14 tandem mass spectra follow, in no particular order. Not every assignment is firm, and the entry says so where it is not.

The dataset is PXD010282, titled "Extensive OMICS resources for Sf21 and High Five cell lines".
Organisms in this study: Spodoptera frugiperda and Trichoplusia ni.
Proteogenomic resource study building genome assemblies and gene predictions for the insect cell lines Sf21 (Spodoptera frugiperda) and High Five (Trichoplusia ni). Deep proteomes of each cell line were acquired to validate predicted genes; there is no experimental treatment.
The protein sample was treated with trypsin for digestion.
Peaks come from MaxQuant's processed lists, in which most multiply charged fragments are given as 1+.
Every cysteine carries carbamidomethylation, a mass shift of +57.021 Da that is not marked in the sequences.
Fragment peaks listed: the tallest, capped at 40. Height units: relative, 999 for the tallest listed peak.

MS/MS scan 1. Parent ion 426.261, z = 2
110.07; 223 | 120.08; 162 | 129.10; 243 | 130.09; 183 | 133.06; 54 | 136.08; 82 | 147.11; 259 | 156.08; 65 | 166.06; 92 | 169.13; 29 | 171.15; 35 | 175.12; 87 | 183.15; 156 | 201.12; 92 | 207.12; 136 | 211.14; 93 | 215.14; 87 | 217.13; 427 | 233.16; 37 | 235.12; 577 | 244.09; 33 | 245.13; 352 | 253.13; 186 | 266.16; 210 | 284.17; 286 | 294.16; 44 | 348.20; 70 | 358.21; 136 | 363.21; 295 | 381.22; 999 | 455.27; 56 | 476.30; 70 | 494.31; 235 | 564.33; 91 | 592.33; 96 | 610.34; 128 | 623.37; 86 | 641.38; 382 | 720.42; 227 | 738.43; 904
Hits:
1. IPFLPHK | weak
2. LPFLPHK | weak
Fragment assignments (best match):
381.22 → y3
738.43 → y6
235.12 → int. PH
217.13 → int. PF-CO
641.38 → y5
245.13 → int. PF
363.21 → y3-H2O
284.17 → y2
147.11 → y1
129.10 → y1-H2O
494.31 → y4
110.07 → Imm-H
266.16 → y2-H2O
130.09 → y1-NH3
120.08 → Imm-F
183.15 → a2
207.12 → int. PH-CO
358.21 → b3
592.33 → int. PFLPH
211.14 → b2
348.20 → int. LPH
476.30 → y4-H2O
455.27 → int. PFLP

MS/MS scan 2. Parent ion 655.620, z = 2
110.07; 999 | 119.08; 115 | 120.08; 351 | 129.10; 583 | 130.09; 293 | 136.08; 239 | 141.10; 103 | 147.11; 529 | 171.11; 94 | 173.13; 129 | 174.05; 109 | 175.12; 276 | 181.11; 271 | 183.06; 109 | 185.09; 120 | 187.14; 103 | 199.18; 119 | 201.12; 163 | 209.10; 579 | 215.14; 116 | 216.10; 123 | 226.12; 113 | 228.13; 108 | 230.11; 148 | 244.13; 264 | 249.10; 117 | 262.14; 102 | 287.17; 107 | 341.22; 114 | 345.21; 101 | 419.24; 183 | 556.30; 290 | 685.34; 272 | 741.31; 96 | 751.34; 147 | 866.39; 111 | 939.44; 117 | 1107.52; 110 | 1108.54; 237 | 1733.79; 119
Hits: no reliable match

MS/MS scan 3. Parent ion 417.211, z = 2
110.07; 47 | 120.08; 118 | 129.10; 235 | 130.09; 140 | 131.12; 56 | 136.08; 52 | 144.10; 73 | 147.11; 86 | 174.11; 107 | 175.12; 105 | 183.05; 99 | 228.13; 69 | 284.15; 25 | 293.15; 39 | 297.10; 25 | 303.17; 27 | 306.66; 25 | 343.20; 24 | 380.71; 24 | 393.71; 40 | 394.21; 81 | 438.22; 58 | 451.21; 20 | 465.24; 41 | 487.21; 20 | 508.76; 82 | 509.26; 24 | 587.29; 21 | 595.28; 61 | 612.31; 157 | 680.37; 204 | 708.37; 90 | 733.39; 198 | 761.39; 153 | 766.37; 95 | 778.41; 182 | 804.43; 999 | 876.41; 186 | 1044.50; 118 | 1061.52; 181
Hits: unassigned

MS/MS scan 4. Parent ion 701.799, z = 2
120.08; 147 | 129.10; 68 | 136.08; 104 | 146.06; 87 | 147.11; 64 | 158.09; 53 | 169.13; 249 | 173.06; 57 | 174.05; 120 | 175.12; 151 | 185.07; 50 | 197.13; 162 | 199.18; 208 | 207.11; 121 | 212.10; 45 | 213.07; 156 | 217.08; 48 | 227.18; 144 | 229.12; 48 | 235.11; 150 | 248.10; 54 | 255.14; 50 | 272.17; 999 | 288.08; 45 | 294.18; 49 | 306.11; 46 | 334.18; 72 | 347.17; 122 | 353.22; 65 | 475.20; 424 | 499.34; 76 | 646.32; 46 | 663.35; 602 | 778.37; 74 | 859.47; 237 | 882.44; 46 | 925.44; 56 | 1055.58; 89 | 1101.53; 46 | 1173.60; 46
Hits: unknown

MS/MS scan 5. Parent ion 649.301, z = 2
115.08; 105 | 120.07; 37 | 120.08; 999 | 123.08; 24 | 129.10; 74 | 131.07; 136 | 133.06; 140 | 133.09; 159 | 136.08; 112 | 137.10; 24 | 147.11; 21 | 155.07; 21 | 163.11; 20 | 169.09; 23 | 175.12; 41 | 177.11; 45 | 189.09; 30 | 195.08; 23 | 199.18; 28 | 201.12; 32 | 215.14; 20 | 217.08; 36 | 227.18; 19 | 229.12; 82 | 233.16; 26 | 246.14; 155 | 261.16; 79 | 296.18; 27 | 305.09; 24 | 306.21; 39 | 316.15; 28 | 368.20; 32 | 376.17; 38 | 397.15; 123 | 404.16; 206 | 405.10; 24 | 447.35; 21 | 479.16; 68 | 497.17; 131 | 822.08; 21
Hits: none found

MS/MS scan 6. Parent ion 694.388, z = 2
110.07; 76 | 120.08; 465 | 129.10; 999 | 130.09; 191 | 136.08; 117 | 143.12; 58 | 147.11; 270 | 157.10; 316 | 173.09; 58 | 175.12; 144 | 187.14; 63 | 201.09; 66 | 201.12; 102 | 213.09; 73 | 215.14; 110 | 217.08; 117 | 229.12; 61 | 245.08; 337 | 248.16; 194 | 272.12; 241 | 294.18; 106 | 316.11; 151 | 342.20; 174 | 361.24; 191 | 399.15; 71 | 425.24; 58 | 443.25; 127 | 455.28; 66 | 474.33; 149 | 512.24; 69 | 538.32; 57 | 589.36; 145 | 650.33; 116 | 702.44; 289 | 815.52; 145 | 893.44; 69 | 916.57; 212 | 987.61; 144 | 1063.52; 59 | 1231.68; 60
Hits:
1. VGDKEGWVRLTK | moderate
Fragment assignments:
129.10 → a2
157.10 → b2
147.11 → y1
272.12 → b3
248.16 → y2
130.09 → y1-NH3
361.24 → y3
512.24 → b5-NH3
1231.68 → y10

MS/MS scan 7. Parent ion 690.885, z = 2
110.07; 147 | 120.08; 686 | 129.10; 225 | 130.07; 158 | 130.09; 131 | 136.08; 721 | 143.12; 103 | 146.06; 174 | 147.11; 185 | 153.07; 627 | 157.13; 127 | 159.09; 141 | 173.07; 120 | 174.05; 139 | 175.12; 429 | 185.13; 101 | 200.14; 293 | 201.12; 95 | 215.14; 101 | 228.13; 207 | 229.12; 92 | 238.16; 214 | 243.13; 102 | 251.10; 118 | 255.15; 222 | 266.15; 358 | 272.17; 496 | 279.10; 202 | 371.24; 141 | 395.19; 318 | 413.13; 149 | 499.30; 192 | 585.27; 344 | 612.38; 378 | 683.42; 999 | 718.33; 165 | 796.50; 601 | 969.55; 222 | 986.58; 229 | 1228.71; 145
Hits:
1. LDPAVICIQVPR | strong
Fragment assignments:
272.17 → y2
175.12 → y1
612.38 → y5
255.15 → y2-NH3
499.30 → y4
371.24 → y3
201.12 → a2
229.12 → b2

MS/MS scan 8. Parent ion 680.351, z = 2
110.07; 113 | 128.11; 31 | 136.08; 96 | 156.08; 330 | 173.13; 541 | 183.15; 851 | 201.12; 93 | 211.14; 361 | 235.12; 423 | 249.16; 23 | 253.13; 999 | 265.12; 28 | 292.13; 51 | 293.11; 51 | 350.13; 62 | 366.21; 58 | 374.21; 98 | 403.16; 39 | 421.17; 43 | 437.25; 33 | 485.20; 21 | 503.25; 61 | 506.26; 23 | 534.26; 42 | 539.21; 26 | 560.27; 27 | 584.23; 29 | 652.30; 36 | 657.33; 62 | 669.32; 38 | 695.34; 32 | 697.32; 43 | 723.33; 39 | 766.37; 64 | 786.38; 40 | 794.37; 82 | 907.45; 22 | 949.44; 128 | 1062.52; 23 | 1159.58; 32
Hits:
1. LSPTSSRQSGSPR | weak
Fragment assignments:
173.13 → a2
201.12 → b2
503.25 → y5
1159.58 → y11
1062.52 → y10

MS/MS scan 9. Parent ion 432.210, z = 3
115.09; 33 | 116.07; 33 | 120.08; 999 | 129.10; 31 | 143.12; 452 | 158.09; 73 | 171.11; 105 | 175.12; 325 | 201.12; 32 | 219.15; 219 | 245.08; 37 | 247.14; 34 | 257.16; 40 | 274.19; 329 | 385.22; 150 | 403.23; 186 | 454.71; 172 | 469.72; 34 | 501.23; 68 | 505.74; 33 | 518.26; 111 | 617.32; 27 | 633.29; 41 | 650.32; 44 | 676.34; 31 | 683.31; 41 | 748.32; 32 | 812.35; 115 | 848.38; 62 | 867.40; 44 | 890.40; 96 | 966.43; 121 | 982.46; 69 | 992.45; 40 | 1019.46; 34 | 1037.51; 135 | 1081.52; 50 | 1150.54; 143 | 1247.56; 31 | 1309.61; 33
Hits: unassigned

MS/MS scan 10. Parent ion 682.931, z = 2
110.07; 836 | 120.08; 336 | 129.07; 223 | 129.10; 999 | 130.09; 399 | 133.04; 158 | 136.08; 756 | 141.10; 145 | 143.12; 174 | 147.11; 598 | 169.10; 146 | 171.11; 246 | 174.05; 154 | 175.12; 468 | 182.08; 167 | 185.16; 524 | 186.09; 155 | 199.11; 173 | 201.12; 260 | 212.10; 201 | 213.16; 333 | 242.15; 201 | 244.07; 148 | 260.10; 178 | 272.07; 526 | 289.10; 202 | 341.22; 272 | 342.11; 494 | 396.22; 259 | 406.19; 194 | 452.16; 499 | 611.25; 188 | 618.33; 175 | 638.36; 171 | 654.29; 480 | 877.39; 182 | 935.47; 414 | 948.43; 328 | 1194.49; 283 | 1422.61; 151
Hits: no peptide assigned

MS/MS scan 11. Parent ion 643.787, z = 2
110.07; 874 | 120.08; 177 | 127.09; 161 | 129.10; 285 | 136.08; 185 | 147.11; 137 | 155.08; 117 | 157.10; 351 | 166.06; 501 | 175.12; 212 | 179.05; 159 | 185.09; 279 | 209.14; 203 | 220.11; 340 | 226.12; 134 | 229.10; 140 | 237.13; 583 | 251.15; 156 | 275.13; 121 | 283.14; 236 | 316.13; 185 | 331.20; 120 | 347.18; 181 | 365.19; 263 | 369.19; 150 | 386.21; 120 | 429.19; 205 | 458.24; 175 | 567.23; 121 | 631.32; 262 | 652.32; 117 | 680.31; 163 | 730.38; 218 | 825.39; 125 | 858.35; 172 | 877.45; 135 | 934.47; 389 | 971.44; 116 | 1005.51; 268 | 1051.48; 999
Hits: no confident match

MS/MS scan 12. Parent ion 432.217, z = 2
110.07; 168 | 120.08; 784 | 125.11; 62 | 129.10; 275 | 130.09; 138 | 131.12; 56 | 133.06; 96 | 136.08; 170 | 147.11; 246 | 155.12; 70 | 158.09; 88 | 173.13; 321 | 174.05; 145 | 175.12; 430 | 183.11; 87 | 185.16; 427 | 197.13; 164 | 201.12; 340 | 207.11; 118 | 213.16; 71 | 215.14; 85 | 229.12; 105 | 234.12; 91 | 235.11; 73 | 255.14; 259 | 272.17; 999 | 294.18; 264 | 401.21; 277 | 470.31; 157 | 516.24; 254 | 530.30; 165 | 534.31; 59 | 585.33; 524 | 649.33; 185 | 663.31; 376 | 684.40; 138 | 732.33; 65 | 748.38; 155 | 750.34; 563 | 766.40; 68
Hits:
1. LSFDEPR | strong
Fragment assignments:
272.17 → y2
120.08 → Imm-F
750.34 → y6
175.12 → y1
663.31 → y5
201.12 → b2
173.13 → a2
401.21 → y3
255.14 → y2-NH3
516.24 → y4
207.11 → int. SF-CO
158.09 → y1-NH3
183.11 → b2-H2O
235.11 → int. SF
732.33 → y6-H2O

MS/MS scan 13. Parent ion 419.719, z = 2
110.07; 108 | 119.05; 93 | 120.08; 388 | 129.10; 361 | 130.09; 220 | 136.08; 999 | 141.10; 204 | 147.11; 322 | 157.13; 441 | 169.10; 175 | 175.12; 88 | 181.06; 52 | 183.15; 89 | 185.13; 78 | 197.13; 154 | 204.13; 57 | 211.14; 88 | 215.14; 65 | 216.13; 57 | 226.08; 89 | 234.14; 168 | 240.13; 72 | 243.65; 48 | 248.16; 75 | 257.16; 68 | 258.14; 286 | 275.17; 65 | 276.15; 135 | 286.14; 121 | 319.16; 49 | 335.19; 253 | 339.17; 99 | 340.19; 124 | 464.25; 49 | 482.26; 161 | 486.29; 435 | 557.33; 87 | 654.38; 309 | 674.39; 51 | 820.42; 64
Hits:
1. QDLFTSK | moderate
Fragment assignments:
120.08 → Imm-F
129.10 → y1-H2O
147.11 → y1
335.19 → y3
130.09 → y1-NH3
234.14 → y2
482.26 → y4
339.17 → b3-H2O
226.08 → b2-H2O
216.13 → y2-H2O
464.25 → y4-H2O

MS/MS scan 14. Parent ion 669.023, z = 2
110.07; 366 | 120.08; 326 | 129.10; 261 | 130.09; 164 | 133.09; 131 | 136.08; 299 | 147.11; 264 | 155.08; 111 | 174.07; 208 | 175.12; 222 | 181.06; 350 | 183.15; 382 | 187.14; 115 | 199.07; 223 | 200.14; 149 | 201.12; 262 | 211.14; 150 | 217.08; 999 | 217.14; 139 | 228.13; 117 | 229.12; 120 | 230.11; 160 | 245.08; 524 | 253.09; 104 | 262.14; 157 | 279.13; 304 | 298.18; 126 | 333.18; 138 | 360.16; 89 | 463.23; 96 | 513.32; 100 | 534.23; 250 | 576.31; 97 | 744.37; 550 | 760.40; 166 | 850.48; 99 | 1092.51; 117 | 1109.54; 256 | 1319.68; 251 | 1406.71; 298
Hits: not identified